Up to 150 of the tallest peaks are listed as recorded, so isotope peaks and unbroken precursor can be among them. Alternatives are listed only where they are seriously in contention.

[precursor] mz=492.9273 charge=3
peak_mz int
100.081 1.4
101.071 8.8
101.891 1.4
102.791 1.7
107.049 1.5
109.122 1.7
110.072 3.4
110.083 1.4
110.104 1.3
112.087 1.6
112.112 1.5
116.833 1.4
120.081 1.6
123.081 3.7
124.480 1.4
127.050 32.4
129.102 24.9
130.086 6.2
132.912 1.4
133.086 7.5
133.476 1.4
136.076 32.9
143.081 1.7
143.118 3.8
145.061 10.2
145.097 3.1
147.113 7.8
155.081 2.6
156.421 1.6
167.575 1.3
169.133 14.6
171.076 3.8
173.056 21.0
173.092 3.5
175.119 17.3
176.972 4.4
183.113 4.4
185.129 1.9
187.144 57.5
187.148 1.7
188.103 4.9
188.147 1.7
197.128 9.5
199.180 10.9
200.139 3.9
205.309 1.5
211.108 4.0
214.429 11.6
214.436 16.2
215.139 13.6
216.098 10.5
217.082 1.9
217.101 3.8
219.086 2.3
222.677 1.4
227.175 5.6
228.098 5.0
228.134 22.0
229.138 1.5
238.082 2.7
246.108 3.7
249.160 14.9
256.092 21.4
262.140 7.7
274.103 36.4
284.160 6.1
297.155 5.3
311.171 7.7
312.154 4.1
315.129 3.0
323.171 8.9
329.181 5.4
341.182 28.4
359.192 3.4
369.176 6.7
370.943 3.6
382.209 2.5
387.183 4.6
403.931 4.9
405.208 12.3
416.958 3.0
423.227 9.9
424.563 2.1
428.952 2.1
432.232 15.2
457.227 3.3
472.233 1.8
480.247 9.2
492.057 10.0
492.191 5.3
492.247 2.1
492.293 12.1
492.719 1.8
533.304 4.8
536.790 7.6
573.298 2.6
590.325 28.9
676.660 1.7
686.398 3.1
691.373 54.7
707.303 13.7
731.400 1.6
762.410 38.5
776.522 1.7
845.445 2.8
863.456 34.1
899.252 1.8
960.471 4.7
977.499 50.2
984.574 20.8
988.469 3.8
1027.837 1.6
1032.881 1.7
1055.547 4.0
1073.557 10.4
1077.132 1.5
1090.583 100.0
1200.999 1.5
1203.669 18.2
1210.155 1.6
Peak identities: [(112.087, "imm R-NH3"), (145.061, "a2"), (145.097, "internal-TA-CO"), (155.081, "internal-TA-H2O"), (173.056, "b2"), (173.092, "internal-TA"), (175.119, "y1"), (187.144, "internal-TI-CO"), (188.103, "internal-NT-CO"), (188.147, "internal-TI-CO iso1"), (197.128, "internal-TI-H2O"), (199.180, "internal-IL-CO"), (200.139, "internal-LN-CO"), (215.139, "internal-TI"), (216.098, "internal-NT"), (217.082, "internal-DT"), (217.101, "internal-NT iso1"), (227.175, "internal-IL"), (228.134, "internal-LN"), (229.138, "internal-LN iso1"), (246.108, "a3"), (256.092, "b3-H2O"), (274.103, "b3"), (311.171, "internal-LNT-H2O"), (329.181, "internal-LNT"), (359.192, "a4"), (369.176, "b4-H2O"), (387.183, "b4"), (405.208, "y3"), (423.227, "y8-H2O²⁺"), (432.232, "y8²⁺"), (480.247, "y9-H2O²⁺"), (533.304, "y4"), (536.790, "b11²⁺"), (573.298, "y5-NH3"), (590.325, "y5"), (691.373, "y6"), (762.410, "y7"), (845.445, "y8-H2O"), (863.456, "y8"), (960.471, "y9-NH3"), (977.499, "y9"), (1073.557, "y10-NH3"), (1090.583, "y10"), (1203.669, "y11")]
Candidate: GDTILNTATGKTER
Assignment confidence: 99%
Modifications: none
Formula: C60H105N19O24
Matched intensity: 62%
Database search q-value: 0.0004
Protein match: Elongation factor G 1 (fusA, P28371)
Residues: 336-349
Organism: Synechocystis sp.

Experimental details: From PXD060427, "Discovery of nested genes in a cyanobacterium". The analysed material came from Synechocystis sp. PCC 6803. The study combined ribosome profiling and deep proteomics to identify nested genes in the cyanobacterium Synechocystis sp. PCC 6803. FLAG-tagged proteins, including nested-gene products and their host-gene products, with sfGFP-FLAG as control, were expressed from a rhamnose-inducible plasmid and subjected to anti-FLAG co-immunoprecipitation in triplicate. The sample: strain: PCC 6803; material: cells; genotype: wild type with plasmid pVZ322S expressing Chr1_116115-3xFLAG; treatment: bait: Chr1_116115-3xFLAG; time: 24 h after rhamnose induction; medium: CD medium (high-density cultivation); extract: anti-FLAG co-immunoprecipitation eluate. The peptides come from proteins digested with trypsin. The mass spectrometer was Q Exactive HF. Where isotope peaks gave a fragment's charge, it was converted to its singly charged m/z.